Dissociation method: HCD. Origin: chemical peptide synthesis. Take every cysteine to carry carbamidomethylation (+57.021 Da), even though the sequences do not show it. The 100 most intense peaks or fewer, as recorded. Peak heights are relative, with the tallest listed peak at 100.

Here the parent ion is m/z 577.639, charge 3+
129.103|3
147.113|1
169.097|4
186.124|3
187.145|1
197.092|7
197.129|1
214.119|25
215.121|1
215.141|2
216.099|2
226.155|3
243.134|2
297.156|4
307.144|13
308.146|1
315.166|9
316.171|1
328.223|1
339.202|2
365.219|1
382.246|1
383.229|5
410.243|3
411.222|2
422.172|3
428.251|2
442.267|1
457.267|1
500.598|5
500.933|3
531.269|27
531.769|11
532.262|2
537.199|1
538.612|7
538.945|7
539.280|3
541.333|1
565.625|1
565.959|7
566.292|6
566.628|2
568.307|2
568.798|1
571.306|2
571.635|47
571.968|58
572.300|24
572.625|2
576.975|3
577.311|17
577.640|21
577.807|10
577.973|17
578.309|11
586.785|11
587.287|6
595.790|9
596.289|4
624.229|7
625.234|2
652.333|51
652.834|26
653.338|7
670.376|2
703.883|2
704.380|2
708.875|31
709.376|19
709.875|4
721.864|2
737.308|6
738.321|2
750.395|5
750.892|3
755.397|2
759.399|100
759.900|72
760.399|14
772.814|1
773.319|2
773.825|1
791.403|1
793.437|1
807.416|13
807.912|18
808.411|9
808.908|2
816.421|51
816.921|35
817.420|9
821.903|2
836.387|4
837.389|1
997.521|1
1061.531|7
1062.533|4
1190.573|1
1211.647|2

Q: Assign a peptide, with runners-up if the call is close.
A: VNTLLEPKVLSDDCK
Posterior probability: 99%
Not ruled out: none in contention

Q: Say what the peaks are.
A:
147.113  y1
307.144  y2
422.172  y3
537.199  y4
624.229  y5
737.308  y6
836.387  y7
1061.531  y9
531.269  y9²⁺
1190.573  y10
595.790  y10²⁺
652.333  y11²⁺
708.875  y12²⁺
759.399  y13²⁺
816.421  y14²⁺
214.119  b2
315.166  b3
428.251  b4
541.333  b5
670.376  b6
129.103  y1-H2O
586.785  y10-H2O²⁺
807.416  y14-H2O²⁺
807.912  y14-NH3²⁺
197.092  b2-NH3
297.156  b3-H2O
410.243  b4-H2O
411.222  b4-NH3
703.883  b13-H2O²⁺
186.124  a2
571.635  precursor-H2O³⁺
571.968  precursor-NH3³⁺
577.640  precursor³⁺
187.145  TL-CO internal
197.129  TL-H2O internal
215.141  TL internal
216.099  NT internal
226.155  PK internal
243.134  LE internal
328.223  TLL internal
442.267  NTLL internal
457.267  TLLE internal
215.121  b2 iso1
308.146  y2 iso1
316.171  b3 iso1
531.769  y9²⁺ iso1
572.300  precursor-NH3³⁺ iso1
577.973  precursor³⁺ iso1
578.309  precursor³⁺ iso2
587.287  y10-H2O²⁺ iso1
596.289  y10²⁺ iso1
625.234  y5 iso1
652.834  y11²⁺ iso1
653.338  y11²⁺ iso2
704.380  b13-H2O²⁺ iso1
709.376  y12²⁺ iso1
709.875  y12²⁺ iso2
759.900  y13²⁺ iso1
760.399  y13²⁺ iso2
808.411  y14-NH3²⁺ iso1
808.908  y14-NH3²⁺ iso2
816.921  y14²⁺ iso1
817.420  y14²⁺ iso2
837.389  y7 iso1
1062.533  y9 iso1

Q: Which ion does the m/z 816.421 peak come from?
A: m/z 816.421 is identified as y14²⁺, representing the last 14 residues (NTLLEPKVLSDDCK), charge 2+.

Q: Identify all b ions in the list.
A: b2, b3, b4, b5 and b6.